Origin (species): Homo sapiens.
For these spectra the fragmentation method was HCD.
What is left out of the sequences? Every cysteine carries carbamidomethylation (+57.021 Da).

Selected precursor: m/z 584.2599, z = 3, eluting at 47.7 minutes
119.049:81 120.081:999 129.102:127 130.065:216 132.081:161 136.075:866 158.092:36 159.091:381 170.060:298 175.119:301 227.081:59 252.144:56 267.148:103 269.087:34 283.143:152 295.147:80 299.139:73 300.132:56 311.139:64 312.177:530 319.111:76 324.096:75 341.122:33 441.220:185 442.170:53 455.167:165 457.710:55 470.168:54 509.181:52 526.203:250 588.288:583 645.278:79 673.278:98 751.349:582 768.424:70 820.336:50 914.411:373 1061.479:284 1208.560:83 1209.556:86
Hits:
1. WGNNAFFYYFEHR - very high, 99%
PTMs: none | Elemental formula: C86H103N21O20 | Mass error: -6.2 ppm | Explained intensity: 78% | Bonds covered: 8 of 12 | Measured neutral mass: 1749.758 Da | Order not shown by the fragments: W1-A5
Assignments:
119.049 81 n/a
120.081 999 immonium F
129.102 127 n/a
130.065 216 n/a
132.081 161 n/a
136.075 866 immonium Y
158.092 36 y1-NH3
159.091 381 immonium W
170.060 298 n/a
175.119 301 y1
227.081 59 n/a
252.144 56 n/a
267.148 103 n/a
269.087 34 n/a
283.143 152 internal FY-CO
295.147 80 y2-NH3
299.139 73 n/a
300.132 56 n/a
311.139 64 internal FY
312.177 530 y2
319.111 76 n/a
324.096 75 n/a
341.122 33 b3-NH3
441.220 185 y3
442.170 53 n/a
455.167 165 b4-NH3
457.710 55 y6^2
470.168 54 n/a
509.181 52 n/a
526.203 250 b5-NH3
588.288 583 y4
645.278 79 n/a
673.278 98 b6-NH3
751.349 582 y5
768.424 70 n/a
820.336 50 b7-NH3
914.411 373 y6
1061.479 284 y7
1208.560 83 y8
1209.556 86 y8 13C